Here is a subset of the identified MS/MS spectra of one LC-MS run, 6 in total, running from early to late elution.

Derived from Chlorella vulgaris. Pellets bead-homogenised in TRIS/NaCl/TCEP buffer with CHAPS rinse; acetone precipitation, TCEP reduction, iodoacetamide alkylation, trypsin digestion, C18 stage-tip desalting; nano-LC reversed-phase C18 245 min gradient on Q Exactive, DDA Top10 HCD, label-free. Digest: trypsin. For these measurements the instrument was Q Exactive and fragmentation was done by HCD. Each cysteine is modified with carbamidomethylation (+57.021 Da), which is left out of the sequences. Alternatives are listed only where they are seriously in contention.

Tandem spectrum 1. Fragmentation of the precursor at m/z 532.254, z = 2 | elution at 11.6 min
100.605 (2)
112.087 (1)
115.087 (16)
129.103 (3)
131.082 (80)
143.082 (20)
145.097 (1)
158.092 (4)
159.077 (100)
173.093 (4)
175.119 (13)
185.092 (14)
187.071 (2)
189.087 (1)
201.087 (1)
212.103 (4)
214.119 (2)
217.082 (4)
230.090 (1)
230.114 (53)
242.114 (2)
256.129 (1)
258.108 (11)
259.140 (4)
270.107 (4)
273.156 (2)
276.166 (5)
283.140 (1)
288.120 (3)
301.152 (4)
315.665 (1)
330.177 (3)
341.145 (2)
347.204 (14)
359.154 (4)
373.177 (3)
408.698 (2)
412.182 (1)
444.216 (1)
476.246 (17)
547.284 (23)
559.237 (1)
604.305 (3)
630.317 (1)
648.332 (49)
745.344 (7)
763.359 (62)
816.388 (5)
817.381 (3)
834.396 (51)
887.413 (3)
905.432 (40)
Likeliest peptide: SAAADTAEATR, secure
Elemental formula: C41H70N14O19 | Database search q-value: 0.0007 | Measured neutral mass: 1062.493 Da | Order taken from the database: S1-A2
Marked peaks: {"immonium R-NH3": 112.09, "AA-CO internal": 115.09, "a2+": 131.08, "AA internal": 143.08, "TA-CO internal": 145.10, "y1-NH3+": 158.09, "b2+": 159.08, "TA internal": 173.09, "y1+": 175.12, "AD internal": 187.07, "DT-CO internal": 189.09, "AE internal": 201.09, "b3-H2O+": 212.10, "AAA internal": 214.12, "DT internal": 217.08, "b3+": 230.11, "AAD internal": 258.11, "y2-NH3+": 259.14, "ADT-H2O internal": 270.11, "a4+": 273.16, "y2+": 276.17, "b4-H2O+": 283.14, "ADT internal": 288.12, "b4+": 301.15, "y6-H2O++": 315.67, "y3-NH3+": 330.18, "y3+": 347.20, "AADT internal": 359.15, "y7-H2O++": 373.18, "y8-H2O++": 408.70, "y9-H2O++": 444.22, "y4+": 476.25, "y5+": 547.28, "y6-H2O+": 630.32, "y6+": 648.33, "y7-H2O+": 745.34, "y7+": 763.36, "y8-H2O+": 816.39, "y8+": 834.40, "y9+": 905.43}

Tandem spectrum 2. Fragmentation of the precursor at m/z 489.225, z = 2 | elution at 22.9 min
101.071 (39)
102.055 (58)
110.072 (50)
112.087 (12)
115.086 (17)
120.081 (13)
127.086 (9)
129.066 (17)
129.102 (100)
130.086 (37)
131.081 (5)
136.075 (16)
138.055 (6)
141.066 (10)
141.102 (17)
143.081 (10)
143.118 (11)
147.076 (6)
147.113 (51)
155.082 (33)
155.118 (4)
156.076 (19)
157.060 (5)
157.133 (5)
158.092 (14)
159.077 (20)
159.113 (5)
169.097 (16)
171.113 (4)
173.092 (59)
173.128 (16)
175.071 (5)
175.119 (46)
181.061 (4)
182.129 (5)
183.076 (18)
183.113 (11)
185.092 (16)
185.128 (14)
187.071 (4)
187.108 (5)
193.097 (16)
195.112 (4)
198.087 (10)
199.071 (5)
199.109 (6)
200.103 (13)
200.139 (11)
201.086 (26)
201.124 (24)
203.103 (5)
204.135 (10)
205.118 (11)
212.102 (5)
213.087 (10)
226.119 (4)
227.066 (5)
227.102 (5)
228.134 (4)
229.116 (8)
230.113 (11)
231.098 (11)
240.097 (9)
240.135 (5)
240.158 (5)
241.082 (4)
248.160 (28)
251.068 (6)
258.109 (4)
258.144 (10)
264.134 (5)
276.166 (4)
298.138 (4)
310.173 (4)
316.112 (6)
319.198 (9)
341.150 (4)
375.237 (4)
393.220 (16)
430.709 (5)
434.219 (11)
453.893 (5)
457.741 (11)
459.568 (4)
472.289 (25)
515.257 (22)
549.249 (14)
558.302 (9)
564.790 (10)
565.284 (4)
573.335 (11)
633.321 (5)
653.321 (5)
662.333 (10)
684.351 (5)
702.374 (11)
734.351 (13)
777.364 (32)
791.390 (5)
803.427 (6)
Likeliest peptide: AEDLDDATK, secure
Elemental formula: C39H64N10O19 | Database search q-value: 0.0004 | Measured neutral mass: 976.435 Da | Order taken from the database: A1-E2
Marked peaks: {"immonium E": 102.06, "y1-H2O+": 129.10, "y1-NH3+": 130.09, "y1+": 147.11, "a2+": 173.09, "b2-H2O+": 183.08, "b2+": 201.09, "y2+": 248.16, "b3+": 316.11, "y3+": 319.20, "y4+": 434.22, "y5+": 549.25, "y6+": 662.33, "y7+": 777.36}

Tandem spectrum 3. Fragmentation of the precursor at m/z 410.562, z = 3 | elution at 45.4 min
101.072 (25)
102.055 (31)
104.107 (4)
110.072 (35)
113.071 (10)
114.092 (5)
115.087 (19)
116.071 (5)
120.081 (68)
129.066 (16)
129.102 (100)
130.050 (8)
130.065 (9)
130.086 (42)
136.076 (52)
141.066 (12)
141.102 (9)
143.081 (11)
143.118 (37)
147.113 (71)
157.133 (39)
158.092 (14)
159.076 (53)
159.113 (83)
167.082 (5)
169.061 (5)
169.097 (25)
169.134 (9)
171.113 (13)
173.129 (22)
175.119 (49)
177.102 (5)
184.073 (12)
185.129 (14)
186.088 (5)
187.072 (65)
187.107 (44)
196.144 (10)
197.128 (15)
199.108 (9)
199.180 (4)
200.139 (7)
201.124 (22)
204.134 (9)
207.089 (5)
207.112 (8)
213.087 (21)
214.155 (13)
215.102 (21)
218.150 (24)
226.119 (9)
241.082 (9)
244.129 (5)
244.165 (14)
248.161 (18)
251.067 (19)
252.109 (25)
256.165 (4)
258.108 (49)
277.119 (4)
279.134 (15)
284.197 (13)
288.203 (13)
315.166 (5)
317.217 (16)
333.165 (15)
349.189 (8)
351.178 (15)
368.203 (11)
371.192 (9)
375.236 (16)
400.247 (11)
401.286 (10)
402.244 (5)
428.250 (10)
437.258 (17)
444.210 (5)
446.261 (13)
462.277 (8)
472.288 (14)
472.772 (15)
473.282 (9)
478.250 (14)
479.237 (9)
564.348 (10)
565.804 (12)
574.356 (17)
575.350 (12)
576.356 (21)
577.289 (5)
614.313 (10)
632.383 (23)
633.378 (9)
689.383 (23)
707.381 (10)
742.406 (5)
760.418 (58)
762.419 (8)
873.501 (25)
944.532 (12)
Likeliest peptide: VDAALADKEGLK, secure
Elemental formula: C53H92N14O19 | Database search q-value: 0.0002 | Measured neutral mass: 1228.664 Da | Order taken from the database: G10-L11
Marked peaks: {"immonium E": 102.06, "y1-H2O+": 129.10, "y1-NH3+": 130.09, "y1+": 147.11, "y3++": 159.11, "a2+": 187.11, "b2+": 215.10, "AAL internal": 256.17, "DAA internal": 258.11, "ADK internal": 315.17, "y3+": 317.22, "DAAL internal": 371.19, "y4-H2O+": 428.25, "y8++": 437.26, "ADKE internal": 444.21, "y4+": 446.26, "y9++": 472.77, "y11++": 565.80, "y5+": 574.36, "y6+": 689.38, "y7-H2O+": 742.41, "y7+": 760.42, "y8+": 873.50, "y9+": 944.53}

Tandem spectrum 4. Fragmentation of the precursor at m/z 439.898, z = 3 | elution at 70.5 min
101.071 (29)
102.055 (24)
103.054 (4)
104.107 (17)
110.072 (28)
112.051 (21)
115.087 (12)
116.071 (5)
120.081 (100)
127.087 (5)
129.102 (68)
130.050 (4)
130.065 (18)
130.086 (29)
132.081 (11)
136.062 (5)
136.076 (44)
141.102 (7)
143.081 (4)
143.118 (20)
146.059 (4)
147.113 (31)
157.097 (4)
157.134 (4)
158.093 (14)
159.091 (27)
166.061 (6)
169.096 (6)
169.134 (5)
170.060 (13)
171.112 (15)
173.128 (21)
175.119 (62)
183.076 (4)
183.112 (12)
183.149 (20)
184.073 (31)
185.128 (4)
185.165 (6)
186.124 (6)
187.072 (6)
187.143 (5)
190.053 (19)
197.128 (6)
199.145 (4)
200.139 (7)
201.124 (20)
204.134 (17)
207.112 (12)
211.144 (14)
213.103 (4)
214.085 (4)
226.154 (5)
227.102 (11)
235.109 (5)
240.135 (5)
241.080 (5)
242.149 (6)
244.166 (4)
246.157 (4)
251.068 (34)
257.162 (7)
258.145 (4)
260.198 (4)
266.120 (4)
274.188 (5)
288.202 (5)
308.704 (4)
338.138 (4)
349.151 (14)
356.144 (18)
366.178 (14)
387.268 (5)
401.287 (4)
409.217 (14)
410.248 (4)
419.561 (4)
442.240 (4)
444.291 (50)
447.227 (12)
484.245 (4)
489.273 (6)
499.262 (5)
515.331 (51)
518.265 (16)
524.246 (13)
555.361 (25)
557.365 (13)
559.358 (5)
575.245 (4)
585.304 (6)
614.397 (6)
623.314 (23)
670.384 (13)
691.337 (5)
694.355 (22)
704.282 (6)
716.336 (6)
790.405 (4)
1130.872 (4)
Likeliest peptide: YGQPEEVAGLVR, secure
Elemental formula: C58H92N16O19 | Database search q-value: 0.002 | Measured neutral mass: 1316.672 Da | Order taken from the database: Y1-Q3, P4-E5
Marked peaks: {"immonium Q": 101.07, "immonium E": 102.06, "immonium Y": 136.08, "y1-NH3+": 158.09, "y1+": 175.12, "y2-NH3+": 257.16, "y2+": 274.19, "b3+": 349.15, "y3+": 387.27, "y4+": 444.29, "y5+": 515.33, "b5+": 575.25, "y6+": 614.40, "b6+": 704.28}

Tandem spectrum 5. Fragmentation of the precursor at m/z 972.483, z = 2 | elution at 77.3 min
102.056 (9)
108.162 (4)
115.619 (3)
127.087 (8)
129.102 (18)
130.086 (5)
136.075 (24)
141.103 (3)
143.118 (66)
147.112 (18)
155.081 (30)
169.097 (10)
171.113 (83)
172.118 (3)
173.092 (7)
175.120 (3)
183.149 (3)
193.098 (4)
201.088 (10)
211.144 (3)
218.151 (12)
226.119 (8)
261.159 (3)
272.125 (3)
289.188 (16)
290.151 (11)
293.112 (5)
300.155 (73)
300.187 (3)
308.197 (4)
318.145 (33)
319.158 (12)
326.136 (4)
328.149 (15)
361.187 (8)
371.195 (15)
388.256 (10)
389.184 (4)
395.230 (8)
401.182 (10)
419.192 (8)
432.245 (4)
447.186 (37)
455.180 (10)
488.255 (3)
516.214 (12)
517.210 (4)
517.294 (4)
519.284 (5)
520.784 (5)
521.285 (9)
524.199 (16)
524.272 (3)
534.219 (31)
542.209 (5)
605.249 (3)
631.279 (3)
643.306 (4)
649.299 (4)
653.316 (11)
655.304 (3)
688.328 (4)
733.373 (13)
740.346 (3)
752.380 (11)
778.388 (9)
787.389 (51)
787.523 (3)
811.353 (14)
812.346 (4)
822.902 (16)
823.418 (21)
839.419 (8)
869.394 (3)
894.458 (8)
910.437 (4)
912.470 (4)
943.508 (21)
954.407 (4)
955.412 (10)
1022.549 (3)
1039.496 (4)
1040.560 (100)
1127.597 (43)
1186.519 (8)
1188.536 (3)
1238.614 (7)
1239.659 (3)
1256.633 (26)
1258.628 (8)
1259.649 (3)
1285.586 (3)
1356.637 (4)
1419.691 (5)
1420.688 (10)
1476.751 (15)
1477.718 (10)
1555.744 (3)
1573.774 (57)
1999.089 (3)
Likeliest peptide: AVEAPGYESPPLSEEVAAK, secure
Elemental formula: C86H134N20O31 | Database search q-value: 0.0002 | Measured neutral mass: 1942.951 Da | Order taken from the database: A1-V2, P5-G6, P11-L12, S13-E14
Marked peaks: {"immonium E": 102.06, "PG-CO internal": 127.09, "y1-H2O+": 129.10, "y1-NH3+": 130.09, "immonium Y": 136.08, "AP-CO internal": 141.10, "a2+": 143.12, "y1+": 147.11, "PG internal": 155.08, "AP internal": 169.10, "b2+": 171.11, "b2+ M+1": 172.12, "EA-CO internal": 173.09, "PL-CO internal": 183.15, "EA internal": 201.09, "PL internal": 211.14, "y2+": 218.15, "APG internal": 226.12, "y3+": 289.19, "YE internal": 293.11, "b3+": 300.16, "PPL internal": 308.20, "PGY internal": 318.15, "b4+": 371.20, "y4+": 388.26, "APGY internal": 389.18, "SPPL internal": 395.23, "PGYE internal": 447.19, "y5+": 517.29, "y10++": 520.78, "PPLSE internal": 524.27, "PGYES internal": 534.22, "PPLSEE internal": 653.32, "b7+": 688.33, "y7+": 733.37, "y15-H2O++": 778.39, "y15++": 787.39, "y16++": 822.90, "y9+": 943.51, "y10-H2O+": 1022.55, "y10+": 1040.56, "y11+": 1127.60, "y12-H2O+": 1238.61, "y12+": 1256.63, "y13+": 1419.69, "y15-H2O+": 1555.74, "y15+": 1573.77}

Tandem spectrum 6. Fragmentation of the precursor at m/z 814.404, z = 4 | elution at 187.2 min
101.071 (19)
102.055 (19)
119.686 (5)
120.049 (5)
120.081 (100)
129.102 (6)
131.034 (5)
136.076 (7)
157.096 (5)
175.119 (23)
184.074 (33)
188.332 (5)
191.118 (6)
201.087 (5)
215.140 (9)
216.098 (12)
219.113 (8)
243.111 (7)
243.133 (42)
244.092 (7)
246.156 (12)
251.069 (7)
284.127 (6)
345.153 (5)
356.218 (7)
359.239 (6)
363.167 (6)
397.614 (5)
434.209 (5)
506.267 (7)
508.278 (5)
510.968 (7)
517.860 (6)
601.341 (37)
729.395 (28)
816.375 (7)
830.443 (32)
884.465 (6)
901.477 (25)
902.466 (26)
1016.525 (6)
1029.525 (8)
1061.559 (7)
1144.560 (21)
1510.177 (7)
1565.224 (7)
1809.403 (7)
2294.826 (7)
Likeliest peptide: LELAQFAELEAFSQFASDLDQATQNQLAR, probable
Elemental formula: C143H220N38O49 | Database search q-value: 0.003 | Measured neutral mass: 3253.587 Da | Order taken from the database: L1-E2, A4-E8, L9-L19, N25-Q26
Marked peaks: {"immonium Q": 101.07, "immonium E": 102.06, "immonium F": 120.08, "y1+": 175.12, "FA-CO internal": 191.12, "AE internal": 201.09, "a2+": 215.14, "SQ internal": 216.10, "FA internal": 219.11, "b2+": 243.13, "DQ internal": 244.09, "y2+": 246.16, "FSQ-H2O internal": 345.15, "b3+": 356.22, "y3+": 359.24, "FSQ internal": 363.17, "y9-H2O++": 506.27, "y5+": 601.34, "y6+": 729.40, "y7+": 830.44, "b8-H2O+": 884.47, "y8+": 901.48, "b8+": 902.47, "y9+": 1029.53, "y10+": 1144.56}